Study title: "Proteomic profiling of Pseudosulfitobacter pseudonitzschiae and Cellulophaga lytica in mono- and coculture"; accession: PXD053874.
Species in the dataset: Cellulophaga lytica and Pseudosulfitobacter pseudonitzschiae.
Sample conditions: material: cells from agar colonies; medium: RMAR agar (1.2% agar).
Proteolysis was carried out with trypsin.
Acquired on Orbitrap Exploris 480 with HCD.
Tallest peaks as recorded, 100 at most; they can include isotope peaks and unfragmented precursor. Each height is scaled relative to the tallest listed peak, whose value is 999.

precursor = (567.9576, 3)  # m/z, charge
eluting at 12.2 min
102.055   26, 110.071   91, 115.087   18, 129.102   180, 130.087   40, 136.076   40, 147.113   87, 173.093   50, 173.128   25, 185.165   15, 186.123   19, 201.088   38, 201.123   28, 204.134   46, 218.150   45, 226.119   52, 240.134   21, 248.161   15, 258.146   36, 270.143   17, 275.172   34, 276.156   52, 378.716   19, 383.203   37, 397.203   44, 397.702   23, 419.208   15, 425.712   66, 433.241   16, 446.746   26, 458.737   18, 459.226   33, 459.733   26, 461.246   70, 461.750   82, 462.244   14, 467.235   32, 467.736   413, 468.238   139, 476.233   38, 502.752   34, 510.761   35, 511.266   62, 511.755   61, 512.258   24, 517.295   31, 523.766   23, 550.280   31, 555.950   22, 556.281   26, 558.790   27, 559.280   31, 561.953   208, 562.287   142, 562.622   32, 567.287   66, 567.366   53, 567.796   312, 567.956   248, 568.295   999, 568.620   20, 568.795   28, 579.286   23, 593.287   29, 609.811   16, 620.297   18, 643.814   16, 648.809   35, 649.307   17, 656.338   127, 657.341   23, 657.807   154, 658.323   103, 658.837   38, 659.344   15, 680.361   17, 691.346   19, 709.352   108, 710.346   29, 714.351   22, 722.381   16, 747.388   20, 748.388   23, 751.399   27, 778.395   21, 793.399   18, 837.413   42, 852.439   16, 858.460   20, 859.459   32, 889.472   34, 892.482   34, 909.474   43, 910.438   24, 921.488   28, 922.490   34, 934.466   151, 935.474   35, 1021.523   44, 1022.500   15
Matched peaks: {"147.113": "y1+", "204.134": "y2+", "275.172": "y3+", "517.295": "y5+", "680.361": "y6+", "751.399": "y7+", "852.439": "y8+", "909.474": "y9+", "523.766": "y10++", "656.338": "b6+", "793.399": "b7+", "397.203": "b7++", "425.712": "b8++", "476.233": "b9++", "1022.500": "b10+", "511.755": "b10++", "593.287": "b11++", "657.807": "b12++", "714.351": "b13++", "129.102": "y1-H2O+", "130.087": "y1-NH3+", "186.123": "y2-H2O+", "258.146": "y3-NH3+", "467.235": "b9-H2O++", "502.752": "b10-H2O++", "648.809": "b12-H2O++", "561.953": "p-H2O+++", "567.956": "p+++", "102.055": "imm(E)", "110.071": "imm(H)", "136.076": "imm(Y)", "397.702": "b7++ iso1", "512.258": "b10++ iso1", "562.287": "p-H2O+++ iso1", "562.622": "p-H2O+++ iso2", "649.307": "b12-H2O++ iso1", "657.341": "b6+ iso1"}
Suggested sequence: VRTSPDHGTAYEIAGK
Conf.: very strong, 98%
Elemental formula: C73H116N22O25 | Calculated monoisotopic mass: 1700.8482 Da | Mass error: +1.6 ppm | Bond coverage: 10 of 15 | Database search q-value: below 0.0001 | From protein: 4-hydroxythreonine-4-phosphate dehydrogenase (Celly_1271, F0RGS0)